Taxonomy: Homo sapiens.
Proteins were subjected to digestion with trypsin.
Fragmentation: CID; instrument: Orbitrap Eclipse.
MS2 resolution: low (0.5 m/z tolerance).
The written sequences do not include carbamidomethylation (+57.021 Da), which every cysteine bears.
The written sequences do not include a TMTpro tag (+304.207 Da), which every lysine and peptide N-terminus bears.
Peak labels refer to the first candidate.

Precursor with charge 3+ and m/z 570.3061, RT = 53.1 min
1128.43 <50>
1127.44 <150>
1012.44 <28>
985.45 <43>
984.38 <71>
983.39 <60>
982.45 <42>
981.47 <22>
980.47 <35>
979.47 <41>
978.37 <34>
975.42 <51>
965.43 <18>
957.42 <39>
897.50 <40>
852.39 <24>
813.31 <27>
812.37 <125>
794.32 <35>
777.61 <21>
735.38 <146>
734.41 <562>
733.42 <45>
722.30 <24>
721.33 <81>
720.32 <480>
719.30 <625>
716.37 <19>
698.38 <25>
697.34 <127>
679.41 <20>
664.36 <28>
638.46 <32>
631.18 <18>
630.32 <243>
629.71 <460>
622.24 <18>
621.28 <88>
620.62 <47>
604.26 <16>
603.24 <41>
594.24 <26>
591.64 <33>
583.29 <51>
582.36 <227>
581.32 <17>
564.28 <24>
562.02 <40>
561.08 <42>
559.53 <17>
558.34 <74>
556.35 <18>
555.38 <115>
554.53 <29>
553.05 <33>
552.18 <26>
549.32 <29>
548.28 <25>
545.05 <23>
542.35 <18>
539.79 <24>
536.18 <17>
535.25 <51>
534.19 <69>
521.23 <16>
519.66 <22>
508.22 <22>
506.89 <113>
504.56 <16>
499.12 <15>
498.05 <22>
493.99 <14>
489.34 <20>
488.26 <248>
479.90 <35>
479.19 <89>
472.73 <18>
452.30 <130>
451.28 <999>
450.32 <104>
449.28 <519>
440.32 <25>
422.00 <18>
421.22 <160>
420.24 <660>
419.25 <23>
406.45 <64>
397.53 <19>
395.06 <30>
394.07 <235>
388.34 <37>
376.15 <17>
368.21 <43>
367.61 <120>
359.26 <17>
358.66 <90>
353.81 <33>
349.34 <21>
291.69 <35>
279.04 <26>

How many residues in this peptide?
Peptide length = 9 residues.

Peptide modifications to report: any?
None.

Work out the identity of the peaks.
y1	451.28
y2	582.36
y3	697.34
y4	812.37
y5	975.42
y5 2+	488.26
b2	534.19
b3	621.28
b4	734.41
b4 2+	367.61
b5	897.50
b5 2+	449.28
b6	1012.44
b6 2+	506.89
b7	1127.44
b8 2+	629.71
y5-H2O 2+	479.19
b4-H2O 2+	358.66
b7-H2O 2+	555.38
y1 13C	452.30
y2 13C	583.29
b3 13C	622.24
y3 13C	698.38
b4 13C	735.38
y4 13C	813.31
b7 13C	1128.43

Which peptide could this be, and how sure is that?
TQSIYDDMK
Confidence: 0.99

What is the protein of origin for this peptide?
Excitatory amino acid transporter 2 (SLC1A2, P43004), residues 519 to 527.

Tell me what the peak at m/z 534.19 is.
The annotation at m/z 534.19 is b2, which stands for the first 2 residues (TQ), charge 1+.

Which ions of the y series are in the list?
y1, y2, y3, y4 and y5.